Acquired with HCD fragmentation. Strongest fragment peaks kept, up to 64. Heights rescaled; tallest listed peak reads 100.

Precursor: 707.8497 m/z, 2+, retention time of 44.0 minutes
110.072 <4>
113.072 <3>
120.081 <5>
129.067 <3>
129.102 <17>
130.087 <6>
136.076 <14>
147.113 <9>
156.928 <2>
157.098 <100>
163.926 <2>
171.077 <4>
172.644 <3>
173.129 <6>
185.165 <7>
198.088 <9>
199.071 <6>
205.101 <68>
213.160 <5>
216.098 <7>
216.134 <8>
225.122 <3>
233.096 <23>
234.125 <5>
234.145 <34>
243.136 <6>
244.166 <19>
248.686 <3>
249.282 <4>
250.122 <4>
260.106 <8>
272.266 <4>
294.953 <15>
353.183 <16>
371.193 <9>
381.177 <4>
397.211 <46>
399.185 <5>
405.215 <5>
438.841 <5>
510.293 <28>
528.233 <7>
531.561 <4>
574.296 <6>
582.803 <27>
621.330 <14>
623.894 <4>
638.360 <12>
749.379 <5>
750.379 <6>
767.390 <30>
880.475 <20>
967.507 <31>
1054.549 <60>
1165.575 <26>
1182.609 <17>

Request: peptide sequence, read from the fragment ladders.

Neutral mass 1413.685 Da (precursor m/z 707.8497, 2+).

y ladder as read from the C-terminus, with water plus a proton (19.018) as the base:
y1 147.113: +128.095 = K
y2 234.145: +87.032 = S
y3 397.211: +163.066 = Y
y4 510.293: +113.082 = L/I
y5 638.360: +128.067 = Q
y6 767.390: +129.030 = E
y7 880.475: +113.085 = L/I
y8 967.507: +87.032 = S
y9 1054.549: +87.042 = S
y10 1182.609: +128.060 = Q
Spacing between the final y ion and MH+: 232.08 = tentatively M + T, order unknown

Sequence with mass gaps: {232.08}QSSLEQLYSK. Leu and Ile weigh the same, so both are written L.

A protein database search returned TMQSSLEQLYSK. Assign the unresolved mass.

232.08 Da is TM, whose residues add up to 232.088.
The peptide's calculated mass is 1413.681 Da.

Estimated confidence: 0.99
Fragment ions: y1 at 147.11, y2 at 234.15, y3 at 397.21, y4 at 510.29, y5 at 638.36, y6 at 767.39, y7 at 880.48, y8 at 967.51, y9 at 1054.55, y10 at 1182.61, b2 at 233.10, y1-H2O at 129.10, y1-NH3 at 130.09, y2-H2O at 216.13, y5-NH3 at 621.33, y6-H2O at 749.38, y6-NH3 at 750.38, y10-NH3 at 1165.58, y10-H2O++ at 582.80, a2 at 205.10, internal QS-H2O at 198.09, internal QS at 216.10, internal LE-H2O at 225.12, internal LE at 243.14, internal MQ at 260.11, internal LEQ-H2O at 353.18, internal LEQ at 371.19, internal QLY at 405.22, imm Y at 136.08